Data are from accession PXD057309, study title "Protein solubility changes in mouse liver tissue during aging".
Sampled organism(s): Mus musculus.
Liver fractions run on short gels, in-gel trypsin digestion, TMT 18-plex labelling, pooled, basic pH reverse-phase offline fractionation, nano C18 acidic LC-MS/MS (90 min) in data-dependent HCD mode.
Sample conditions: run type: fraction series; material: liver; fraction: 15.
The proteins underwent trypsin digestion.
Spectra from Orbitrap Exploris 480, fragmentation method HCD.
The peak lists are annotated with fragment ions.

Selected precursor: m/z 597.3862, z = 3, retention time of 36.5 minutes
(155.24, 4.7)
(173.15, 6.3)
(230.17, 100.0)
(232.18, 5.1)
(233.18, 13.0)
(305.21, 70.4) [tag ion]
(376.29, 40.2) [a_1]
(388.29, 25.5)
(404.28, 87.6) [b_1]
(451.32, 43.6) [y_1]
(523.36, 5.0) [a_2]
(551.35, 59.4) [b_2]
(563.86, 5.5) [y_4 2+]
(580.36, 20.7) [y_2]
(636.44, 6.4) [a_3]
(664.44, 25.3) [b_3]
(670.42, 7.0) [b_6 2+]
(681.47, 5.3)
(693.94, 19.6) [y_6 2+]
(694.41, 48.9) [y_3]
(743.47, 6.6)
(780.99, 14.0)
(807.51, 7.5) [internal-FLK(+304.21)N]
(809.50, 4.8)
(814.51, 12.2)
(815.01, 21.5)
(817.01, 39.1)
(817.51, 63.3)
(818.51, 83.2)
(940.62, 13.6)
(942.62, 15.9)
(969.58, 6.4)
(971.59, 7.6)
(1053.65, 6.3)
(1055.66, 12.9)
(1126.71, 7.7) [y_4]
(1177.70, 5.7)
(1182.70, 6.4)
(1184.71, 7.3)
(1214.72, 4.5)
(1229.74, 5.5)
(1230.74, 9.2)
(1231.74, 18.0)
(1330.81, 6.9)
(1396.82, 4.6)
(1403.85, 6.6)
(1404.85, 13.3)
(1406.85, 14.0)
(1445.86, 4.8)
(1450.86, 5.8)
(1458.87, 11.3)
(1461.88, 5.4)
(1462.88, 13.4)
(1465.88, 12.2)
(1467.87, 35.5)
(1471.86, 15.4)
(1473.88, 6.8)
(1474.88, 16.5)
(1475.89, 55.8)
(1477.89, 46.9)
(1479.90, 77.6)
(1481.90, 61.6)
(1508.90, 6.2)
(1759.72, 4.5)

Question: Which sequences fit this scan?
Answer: (+304.21)-VFLK(+304.21)NEK(+304.21)
How sure: almost certain

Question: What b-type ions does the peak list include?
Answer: b1, b2, b3 and b6.

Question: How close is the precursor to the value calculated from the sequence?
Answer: The theoretical m/z is 597.3834, which gives an error of +4.7 ppm.